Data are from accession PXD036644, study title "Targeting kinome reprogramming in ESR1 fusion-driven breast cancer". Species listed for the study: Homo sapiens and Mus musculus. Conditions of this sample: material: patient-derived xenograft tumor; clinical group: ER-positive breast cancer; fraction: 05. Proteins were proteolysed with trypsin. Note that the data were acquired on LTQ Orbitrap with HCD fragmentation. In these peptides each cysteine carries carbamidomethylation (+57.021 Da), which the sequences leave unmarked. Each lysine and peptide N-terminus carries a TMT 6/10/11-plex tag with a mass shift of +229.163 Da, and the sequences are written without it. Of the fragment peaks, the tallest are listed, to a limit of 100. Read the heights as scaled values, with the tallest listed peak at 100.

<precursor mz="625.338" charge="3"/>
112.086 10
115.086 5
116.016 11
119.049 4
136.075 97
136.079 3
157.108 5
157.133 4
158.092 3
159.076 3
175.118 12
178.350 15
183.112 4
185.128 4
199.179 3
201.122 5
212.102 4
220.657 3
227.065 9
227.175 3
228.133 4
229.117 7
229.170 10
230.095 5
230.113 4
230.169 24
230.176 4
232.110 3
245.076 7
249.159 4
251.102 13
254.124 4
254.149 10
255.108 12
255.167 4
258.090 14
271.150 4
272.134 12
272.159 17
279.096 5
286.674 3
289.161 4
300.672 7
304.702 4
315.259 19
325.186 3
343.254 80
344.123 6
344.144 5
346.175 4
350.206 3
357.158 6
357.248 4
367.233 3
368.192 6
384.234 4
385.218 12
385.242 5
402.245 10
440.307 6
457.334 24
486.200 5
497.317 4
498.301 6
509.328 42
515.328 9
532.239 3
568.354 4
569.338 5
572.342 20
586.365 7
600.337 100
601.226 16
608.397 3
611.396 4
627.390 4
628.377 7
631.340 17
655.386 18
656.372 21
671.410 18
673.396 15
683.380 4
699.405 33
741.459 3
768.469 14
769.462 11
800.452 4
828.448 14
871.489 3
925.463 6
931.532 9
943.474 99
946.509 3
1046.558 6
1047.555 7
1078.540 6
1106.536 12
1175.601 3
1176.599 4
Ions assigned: no ion series assigned
Best candidate: not identified
Precursor neutral mass: 1872.992 Da